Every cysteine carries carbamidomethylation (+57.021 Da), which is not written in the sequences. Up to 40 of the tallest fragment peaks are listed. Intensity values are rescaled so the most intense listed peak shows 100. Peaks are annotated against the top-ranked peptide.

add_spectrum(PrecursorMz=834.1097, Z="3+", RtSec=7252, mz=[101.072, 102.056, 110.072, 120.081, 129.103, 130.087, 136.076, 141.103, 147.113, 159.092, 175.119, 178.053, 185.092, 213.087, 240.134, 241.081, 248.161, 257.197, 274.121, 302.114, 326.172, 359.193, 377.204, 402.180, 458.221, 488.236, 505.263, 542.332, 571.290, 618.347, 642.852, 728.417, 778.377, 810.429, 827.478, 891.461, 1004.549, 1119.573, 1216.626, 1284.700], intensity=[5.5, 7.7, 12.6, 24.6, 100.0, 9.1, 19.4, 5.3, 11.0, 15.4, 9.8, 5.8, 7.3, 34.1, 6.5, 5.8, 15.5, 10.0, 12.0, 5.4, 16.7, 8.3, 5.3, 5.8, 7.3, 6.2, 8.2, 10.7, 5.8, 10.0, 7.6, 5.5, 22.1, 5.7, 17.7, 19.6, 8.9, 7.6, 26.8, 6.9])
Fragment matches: 147.113 -> y1+ +K, 248.161 -> y2+ +T, 377.204 -> y3+ +E, 505.263 -> y4+ +Q, 618.347 -> y5+ +L, 778.377 -> y6+ +C, 891.461 -> y7+ +L, 1004.549 -> y8+ +I, 1119.573 -> y9+ +D, 1216.626 -> y10+ +P, 257.197 -> b2+ +KK, 129.103 -> b2++, 542.332 -> b5+ +GLD, 728.417 -> b6+ +W, 827.478 -> b7+ +V, 1284.700 -> b11+, 642.852 -> b11++, 130.087 -> y1-NH3+, 359.193 -> y3-H2O+, 488.236 -> y4-NH3+, 185.092 -> int(PD-CO), 213.087 -> int(PD), 274.121 -> int(LC), 302.114 -> int(DW), 326.172 -> int(PDI), 402.180 -> int(CLQ), 101.072 -> immonium Q, 102.056 -> immonium E, 159.092 -> immonium W
Top hit: KKGLDWVKEEAPDILCLQETK
Confidence: near certain, 99%
Chemical formula: C111H182N28O35S | Calculated monoisotopic mass: 2499.3043 Da | Intensity explained: 80% | Source protein: DNA repair nuclease/redox regulator APEX1 (APEX1, P27695) | Protein positions: 78-98 | Precursor neutral mass: 2499.307 Da | Order not shown by the fragments: G3-D5, K8-A11

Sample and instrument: Material from Homo sapiens was analysed. Experimental condition: material: peripheral blood mononuclear cells; treatment: untreated control; extract: nuclear proteins; method: Q Exactive LC-MS/MS. Proteolytic enzyme: trypsin. Fragmentation was carried out by HCD.